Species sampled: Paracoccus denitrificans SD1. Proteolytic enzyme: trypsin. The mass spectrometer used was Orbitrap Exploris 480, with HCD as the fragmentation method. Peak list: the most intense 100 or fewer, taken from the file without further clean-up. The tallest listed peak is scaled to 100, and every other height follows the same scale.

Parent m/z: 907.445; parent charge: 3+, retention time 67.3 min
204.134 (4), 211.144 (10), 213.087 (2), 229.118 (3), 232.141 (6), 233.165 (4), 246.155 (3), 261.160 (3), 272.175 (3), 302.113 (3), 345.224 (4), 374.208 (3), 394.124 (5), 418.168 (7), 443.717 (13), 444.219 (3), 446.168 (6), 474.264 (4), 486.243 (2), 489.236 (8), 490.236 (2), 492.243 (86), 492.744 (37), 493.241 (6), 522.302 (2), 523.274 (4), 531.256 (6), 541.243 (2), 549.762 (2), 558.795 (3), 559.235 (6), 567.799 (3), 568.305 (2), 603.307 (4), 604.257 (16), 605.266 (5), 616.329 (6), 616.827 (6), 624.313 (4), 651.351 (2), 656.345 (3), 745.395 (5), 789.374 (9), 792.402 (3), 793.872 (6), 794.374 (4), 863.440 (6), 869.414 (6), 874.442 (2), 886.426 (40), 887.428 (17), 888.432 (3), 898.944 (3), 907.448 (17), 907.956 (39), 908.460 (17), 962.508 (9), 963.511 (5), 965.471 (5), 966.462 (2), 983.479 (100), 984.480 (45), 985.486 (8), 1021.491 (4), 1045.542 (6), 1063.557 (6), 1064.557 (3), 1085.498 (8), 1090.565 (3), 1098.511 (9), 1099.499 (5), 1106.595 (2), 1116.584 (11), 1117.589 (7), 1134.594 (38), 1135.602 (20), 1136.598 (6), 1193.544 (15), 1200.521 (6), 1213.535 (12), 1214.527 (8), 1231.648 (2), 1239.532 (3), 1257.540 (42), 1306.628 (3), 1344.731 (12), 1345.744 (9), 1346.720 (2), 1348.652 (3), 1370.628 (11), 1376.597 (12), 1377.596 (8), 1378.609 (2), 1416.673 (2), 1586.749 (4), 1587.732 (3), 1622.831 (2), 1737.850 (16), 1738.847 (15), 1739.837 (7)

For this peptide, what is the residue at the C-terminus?
R, arginine.

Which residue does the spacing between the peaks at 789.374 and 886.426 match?
The spacing comes out at 97.052. That corresponds to proline (P), residue mass 97.053.

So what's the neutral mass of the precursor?
Mass (neutral) 2719.313 Da, computed as (m/z − 1.00728) × 3.

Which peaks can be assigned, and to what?
- internal-PI, 211.144
- internal-DP, 213.087
- y2+, 232.141
- a2+, 233.165
- b2+, 261.160
- y3+, 345.224
- internal-PIY, 374.208
- internal-YDD, 394.124
- y8++, 443.717
- y8++ isotope, 444.219
- y4+, 474.264
- internal-PIYD, 489.236
- internal-PIYD isotope, 490.236
- y9++, 492.243
- y9++ isotope, 492.744
- y9++ 2nd isotope, 493.241
- b10-H2O++, 523.274
- y10-NH3++, 541.243
- y10++, 549.762
- b11-H2O++, 558.795
- b11++, 567.799
- b11++ isotope, 568.305
- y5+, 603.307
- internal-PIYDD, 604.257
- internal-PIYDD isotope, 605.266
- b12++, 616.329
- b12++ isotope, 616.827
- b5+, 624.313
- b14-H2O++, 745.395
- y7+, 789.374
- b7+, 792.402
- y14++, 793.872
- y14++ isotope, 794.374
- b8+, 863.440
- y8+, 886.426
- y8+ isotope, 887.428
- y8+ 2nd isotope, 888.432
- precursor+++, 907.448
- b9+, 962.508
- b9+ isotope, 963.511
- y9-H2O+, 965.471
- y9+, 983.479
- y9+ isotope, 984.480
- y9+ 2nd isotope, 985.486
- b10-H2O+, 1045.542
- b10+, 1063.557
- b10+ isotope, 1064.557
- y10+, 1098.511
- a11+, 1106.595
- b11-H2O+, 1116.584
- b11-H2O+ isotope, 1117.589
- b11+, 1134.594
- b11+ isotope, 1135.602
- b11+ 2nd isotope, 1136.598
- y11+, 1213.535
- b12+, 1231.648
- b13+, 1344.731
- b13+ isotope, 1345.744
- y12+, 1376.597
- y12+ isotope, 1377.596
- y12+ 2nd isotope, 1378.609
- y14+, 1586.749
- b15+, 1622.831
- b16+, 1737.850
- b16+ isotope, 1738.847
- b16+ 2nd isotope, 1739.837

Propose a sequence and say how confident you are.
LFEPHPAAVTAPIYDDPPGEEEIGR
Posterior probability: 99%
Further peaks fit a co-eluting peptide: GSDWLGDTDAM[+15.9949]EYLAR (2+, m/z 908.40): y2+ 246.155, b4+ 446.168, y4+ 522.302, y5+ 651.351, y7+ 869.414, y9+ 1085.498, y10+ 1200.521, y11+ 1257.540, y12+ 1370.628